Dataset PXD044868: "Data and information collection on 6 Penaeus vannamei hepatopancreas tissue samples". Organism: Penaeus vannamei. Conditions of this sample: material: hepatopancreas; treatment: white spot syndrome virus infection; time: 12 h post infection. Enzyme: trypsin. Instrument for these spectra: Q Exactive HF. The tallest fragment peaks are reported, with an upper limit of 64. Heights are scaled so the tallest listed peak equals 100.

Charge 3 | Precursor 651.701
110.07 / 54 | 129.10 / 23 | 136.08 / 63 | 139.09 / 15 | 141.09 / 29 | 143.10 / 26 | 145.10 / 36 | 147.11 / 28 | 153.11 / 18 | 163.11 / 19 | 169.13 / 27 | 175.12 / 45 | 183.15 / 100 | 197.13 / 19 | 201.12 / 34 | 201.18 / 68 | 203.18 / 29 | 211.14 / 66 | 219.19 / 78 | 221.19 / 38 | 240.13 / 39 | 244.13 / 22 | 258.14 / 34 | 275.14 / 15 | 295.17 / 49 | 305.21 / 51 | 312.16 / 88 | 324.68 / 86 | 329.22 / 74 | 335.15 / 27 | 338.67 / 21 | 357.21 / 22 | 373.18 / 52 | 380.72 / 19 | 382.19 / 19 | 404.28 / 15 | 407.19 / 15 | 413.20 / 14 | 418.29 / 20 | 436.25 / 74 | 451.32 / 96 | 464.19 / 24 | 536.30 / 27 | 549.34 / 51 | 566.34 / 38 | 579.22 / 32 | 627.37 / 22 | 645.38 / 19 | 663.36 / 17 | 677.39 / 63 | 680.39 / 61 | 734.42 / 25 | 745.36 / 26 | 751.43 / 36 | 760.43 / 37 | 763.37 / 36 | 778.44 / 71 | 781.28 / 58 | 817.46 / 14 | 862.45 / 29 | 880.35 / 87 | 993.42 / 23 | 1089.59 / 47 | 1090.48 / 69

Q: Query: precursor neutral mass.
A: Subtract 1.00728 from the m/z and multiply the result by 3: 1952.081 Da.

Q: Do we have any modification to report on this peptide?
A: Yes: an iTRAQ 8-plex tag on the N-terminus and an iTRAQ 8-plex tag on K12.

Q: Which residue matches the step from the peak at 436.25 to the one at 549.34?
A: Taking the difference yields 113.09, in agreement with leucine or isoleucine (L/I), residue mass 113.08.

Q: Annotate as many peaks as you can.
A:
451.32 → y1 +K[+304.2054]
566.34 → y2 +D
680.39 → y3 +N
751.43 → y4 +A
436.25 → b1 +[+304.2054]-M
549.34 → b2 +L
677.39 → b3 +Q
778.44 → b4 +T
1089.59 → b7 +PVD
663.36 → y3-NH3
760.43 → b4-H2O
312.16 → internal PVD
413.20 → internal TPVD

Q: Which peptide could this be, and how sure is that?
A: [+304.2054]-MLQTPVDLANDK[+304.2054] (prob. 99%)